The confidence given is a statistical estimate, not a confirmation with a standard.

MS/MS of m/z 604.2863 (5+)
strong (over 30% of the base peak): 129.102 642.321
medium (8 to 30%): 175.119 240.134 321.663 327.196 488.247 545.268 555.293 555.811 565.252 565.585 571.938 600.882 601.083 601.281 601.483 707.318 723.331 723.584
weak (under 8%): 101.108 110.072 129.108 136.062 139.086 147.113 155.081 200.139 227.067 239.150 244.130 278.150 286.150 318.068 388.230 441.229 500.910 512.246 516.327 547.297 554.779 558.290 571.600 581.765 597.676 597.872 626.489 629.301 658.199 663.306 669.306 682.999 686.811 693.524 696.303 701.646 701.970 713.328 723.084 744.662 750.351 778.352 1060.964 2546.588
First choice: none found
Neutral mass: 3016.395 Da

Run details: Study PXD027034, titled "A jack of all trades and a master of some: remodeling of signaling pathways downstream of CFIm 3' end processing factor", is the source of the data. Sample origin: Homo sapiens. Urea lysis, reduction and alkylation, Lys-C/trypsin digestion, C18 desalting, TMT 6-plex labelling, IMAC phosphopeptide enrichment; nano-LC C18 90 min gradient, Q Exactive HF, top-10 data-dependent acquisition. Sample conditions: material: cultured cells (cell line). Mass spectrometer used: Q Exactive HF.